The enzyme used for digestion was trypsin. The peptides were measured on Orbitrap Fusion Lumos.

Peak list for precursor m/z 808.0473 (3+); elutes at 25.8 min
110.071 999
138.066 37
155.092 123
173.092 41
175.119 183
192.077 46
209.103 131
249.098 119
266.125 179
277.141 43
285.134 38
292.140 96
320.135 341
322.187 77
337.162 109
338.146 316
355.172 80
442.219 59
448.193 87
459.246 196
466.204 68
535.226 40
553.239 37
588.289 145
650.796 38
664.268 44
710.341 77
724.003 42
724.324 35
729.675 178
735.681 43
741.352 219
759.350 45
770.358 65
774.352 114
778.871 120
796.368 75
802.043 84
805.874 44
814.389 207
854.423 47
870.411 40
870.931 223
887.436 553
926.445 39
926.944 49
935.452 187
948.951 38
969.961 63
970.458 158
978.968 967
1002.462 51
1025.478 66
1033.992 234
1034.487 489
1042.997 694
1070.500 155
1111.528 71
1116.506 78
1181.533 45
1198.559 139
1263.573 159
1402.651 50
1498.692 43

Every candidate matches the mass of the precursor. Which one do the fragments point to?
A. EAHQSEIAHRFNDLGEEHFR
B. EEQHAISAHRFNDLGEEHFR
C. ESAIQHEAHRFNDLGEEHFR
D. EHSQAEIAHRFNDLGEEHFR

Answer: A

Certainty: secure, 99%
What each peak is:
110.071	H immonium
978.968	y16++
1042.997	y17++
887.436	y7+
1034.487	y17-NH3++
320.135	b3-H2O+
338.146	b3+
1033.992	y17-H2O++
870.931	y14++
741.352	y18+++
814.389	y13++
459.246	y3+
935.452	y15++
175.119	y1+
266.125	internal HQ
1263.573	y10+
970.458	y16-NH3++
588.289	y4+
209.103	internal AH
778.871	y12++
774.352	y6+
337.162	internal AHQ
448.193	b4-H2O+
802.043	precursor-H2O+++
1116.506	y9+
322.187	y2+
710.341	y11++
1111.528	y18++
466.204	b4+
770.358	y12-NH3++
969.961	y16-H2O++
442.219	y3-NH3+
1002.462	y8+
1402.651	b12-H2O+
926.944	y15-NH3++
759.350	b13-H2O++
664.268	b6-H2O+
805.874	y13-NH3++
173.092	a2+
870.411	y7-NH3+
535.226	b5-H2O+
926.445	y15-H2O++
285.134	internal HF
553.239	b5+